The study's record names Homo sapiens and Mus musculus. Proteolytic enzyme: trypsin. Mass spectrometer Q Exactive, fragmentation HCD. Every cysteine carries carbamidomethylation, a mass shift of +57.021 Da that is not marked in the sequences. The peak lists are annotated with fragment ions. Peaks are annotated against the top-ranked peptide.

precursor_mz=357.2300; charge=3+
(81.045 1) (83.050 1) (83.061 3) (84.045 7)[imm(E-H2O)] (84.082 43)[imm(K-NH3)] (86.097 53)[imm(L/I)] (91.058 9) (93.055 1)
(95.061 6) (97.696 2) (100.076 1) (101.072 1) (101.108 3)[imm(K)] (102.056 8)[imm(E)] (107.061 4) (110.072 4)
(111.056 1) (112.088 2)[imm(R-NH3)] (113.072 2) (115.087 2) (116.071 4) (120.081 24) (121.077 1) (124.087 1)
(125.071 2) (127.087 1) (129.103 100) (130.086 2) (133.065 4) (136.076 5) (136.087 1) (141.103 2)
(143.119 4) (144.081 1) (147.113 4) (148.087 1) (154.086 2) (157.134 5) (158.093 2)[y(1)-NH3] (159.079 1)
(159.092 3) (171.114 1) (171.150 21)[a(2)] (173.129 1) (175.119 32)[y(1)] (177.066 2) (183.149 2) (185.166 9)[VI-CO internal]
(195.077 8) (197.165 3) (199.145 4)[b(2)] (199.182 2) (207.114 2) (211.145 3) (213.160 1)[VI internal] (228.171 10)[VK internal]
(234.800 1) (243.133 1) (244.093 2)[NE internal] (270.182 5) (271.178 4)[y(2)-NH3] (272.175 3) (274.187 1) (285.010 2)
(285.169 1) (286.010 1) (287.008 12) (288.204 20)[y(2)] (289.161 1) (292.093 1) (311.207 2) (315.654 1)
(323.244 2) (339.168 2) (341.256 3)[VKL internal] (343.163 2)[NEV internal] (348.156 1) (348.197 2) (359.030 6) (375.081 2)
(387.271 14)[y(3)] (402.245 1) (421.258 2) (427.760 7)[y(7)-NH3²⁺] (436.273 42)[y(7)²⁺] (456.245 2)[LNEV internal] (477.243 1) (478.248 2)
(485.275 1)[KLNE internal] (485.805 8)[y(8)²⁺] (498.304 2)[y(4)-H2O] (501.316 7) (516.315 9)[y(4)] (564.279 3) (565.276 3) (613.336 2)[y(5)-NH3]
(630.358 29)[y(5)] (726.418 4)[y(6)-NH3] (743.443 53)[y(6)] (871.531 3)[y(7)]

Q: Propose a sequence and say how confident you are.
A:
#1 VVKLNEVIR: 0.99

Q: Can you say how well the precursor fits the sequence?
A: The calculated m/z equals 357.2291; accordingly, the error equals +2.5 ppm.

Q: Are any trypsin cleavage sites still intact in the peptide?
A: The chain stayed uncut after K3, which makes 1.

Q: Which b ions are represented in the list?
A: b2.